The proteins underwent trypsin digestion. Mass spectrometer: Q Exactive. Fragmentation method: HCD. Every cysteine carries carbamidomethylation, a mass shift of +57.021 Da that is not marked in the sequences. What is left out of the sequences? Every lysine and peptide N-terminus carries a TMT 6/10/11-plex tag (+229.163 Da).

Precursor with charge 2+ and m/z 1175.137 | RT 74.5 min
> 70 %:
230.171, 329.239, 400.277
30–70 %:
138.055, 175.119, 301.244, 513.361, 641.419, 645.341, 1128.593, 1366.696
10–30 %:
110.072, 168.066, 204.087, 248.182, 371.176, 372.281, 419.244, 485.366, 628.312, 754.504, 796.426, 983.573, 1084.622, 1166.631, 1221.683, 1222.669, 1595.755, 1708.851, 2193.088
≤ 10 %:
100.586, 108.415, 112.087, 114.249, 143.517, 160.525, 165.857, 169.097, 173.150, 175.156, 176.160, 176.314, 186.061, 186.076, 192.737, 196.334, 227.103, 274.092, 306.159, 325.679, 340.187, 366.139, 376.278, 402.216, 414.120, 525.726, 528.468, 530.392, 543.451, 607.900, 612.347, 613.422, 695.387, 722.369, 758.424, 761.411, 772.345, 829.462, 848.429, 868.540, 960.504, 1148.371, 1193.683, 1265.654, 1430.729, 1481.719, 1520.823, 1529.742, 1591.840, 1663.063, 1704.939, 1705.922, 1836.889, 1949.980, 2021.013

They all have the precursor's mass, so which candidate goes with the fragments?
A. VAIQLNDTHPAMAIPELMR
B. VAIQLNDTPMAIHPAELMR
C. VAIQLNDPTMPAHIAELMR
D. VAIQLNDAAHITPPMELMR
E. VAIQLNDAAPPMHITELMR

Choose A, VAIQLNDTHPAMAIPELMR.

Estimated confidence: high, 99%
Marked peaks: 175.119 = y1+, 306.159 = y2+, 419.244 = y3+, 645.341 = y5+, 758.424 = y6+, 829.462 = y7+, 960.504 = y8+, 1128.593 = y10+, 1265.654 = y11+, 1366.696 = y12+, 1481.719 = y13+, 1595.755 = y14+, 1708.851 = y15+, 1836.889 = y16+, 1949.980 = y17+, 2021.013 = y18+, 329.239 = b1+, 400.277 = b2+, 513.361 = b3+, 641.419 = b4+, 754.504 = b5+, 868.540 = b6+, 983.573 = b7+, 1084.622 = b8+, 1221.683 = b9+, 695.387 = b11++, 1520.823 = b12+, 1591.840 = b13+, 796.426 = b13++, 1704.939 = b14+, 402.216 = y3-NH3+, 628.312 = y5-NH3+, 301.244 = a1+, 372.281 = a2+, 485.366 = a3+, 613.422 = a4+, 1193.683 = a9+, 1166.631 = p-NH3++, 169.097 = internal PA, 227.103 = internal PE, 340.187 = internal IPE, 371.176 = internal PAMA, 110.072 = H immonium, 112.087 = R-NH3 immonium, 230.171 = whole tag